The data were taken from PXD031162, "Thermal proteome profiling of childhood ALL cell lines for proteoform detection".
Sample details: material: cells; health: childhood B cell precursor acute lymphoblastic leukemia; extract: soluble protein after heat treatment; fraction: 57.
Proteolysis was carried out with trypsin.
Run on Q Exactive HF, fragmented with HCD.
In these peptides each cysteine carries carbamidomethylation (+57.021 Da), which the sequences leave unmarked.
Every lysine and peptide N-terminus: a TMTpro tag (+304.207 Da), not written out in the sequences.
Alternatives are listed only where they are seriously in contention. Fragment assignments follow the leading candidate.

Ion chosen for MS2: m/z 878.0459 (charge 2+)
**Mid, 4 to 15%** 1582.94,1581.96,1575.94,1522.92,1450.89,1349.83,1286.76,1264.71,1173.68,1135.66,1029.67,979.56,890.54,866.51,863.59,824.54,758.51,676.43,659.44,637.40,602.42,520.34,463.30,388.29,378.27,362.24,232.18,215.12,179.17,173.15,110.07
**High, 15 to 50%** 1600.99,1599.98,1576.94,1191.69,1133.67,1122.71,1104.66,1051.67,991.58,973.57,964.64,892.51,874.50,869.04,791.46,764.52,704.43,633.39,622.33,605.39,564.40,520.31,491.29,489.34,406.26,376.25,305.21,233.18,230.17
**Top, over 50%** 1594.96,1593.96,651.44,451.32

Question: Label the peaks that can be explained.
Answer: 451.32: y1, 651.44: y3, 704.43: b4, 633.39: b3, 764.52: y4, 869.04: precursor-H2O^2, 564.40: y2, 520.31: b2, 1104.66: b8, 305.21: intact tag, 892.51: b6, 406.26: b1, 991.58: b7, 1051.67: y7, 791.46: b5, 973.57: b7-H2O, 1122.71: y8, 874.50: b6-H2O, 1191.69: b9, 605.39: a3, 964.64: y6, 863.59: y5, 1286.76: b10-H2O, 1173.68: b9-H2O, 1349.83: y10, 378.27: a1, 676.43: a4

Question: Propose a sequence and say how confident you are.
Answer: TNLASTVLSLK (prob. 99%)

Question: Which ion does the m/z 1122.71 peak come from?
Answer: That peak, m/z 1122.71, is y8: the last 8 residues (ASTVLSLK), charge 1+.

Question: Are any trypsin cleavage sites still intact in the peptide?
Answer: The peptide contains none.

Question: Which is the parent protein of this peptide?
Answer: ATP-dependent RNA helicase DHX8 (DHX8, Q14562), residues 923 to 933.

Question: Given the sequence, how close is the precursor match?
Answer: The calculated m/z is 878.0472, so the error is -1.5 ppm.